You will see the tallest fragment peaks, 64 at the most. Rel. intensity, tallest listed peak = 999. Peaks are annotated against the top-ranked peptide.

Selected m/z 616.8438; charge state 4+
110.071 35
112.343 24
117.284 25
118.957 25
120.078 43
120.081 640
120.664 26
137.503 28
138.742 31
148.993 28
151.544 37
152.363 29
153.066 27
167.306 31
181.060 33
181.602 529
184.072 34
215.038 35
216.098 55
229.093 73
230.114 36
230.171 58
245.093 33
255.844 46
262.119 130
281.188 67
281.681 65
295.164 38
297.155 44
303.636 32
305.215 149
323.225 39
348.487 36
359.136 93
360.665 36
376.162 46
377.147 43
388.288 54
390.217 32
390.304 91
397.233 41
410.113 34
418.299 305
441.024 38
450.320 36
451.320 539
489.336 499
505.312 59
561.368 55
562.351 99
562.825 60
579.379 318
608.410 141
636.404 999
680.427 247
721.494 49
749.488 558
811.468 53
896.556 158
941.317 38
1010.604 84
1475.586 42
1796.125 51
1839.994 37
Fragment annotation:
* 636.404 = b3
* 120.081 = F immonium
* 749.488 = b4
* 451.320 = y1
* 489.336 = b2
* 579.379 = y2
* 418.299 = b1
* 680.427 = y3
* 896.556 = b5
* 305.215 = cleaved tag
* 608.410 = a3
* 262.119 = FN internal
* 562.351 = y2-NH3
* 390.304 = a1
* 1010.604 = b6
* 229.093 = NN internal
* 281.681 = y2-NH3^2+
* 561.368 = y2-H2O
* 216.098 = SQ internal
* 811.468 = y4
* 721.494 = a4
* 376.162 = FNN internal
* 397.233 = y4-H2O^2+
* 230.114 = TQ internal
Likeliest peptide: [TMTpro]-IAFIFNNLSQSNMTQK[TMTpro] (confidence 99%)
Modifications: a TMTpro tag on the N-terminus and a TMTpro tag on K16; Molecular formula: C98[13C]14H180N24[15N]4O31S; Monoisotopic mass: 2463.3441 Da; Matched intensity: 72%; Bonds covered: 10 of 15; Species: Mus musculus; Precursor neutral mass: 2463.346 Da; Stretches of unproven order: N7-N12

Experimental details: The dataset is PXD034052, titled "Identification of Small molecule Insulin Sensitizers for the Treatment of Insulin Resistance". This one is from Mus musculus. For digestion, trypsin was used. Instrument: Orbitrap Eclipse; fragmentation: HCD.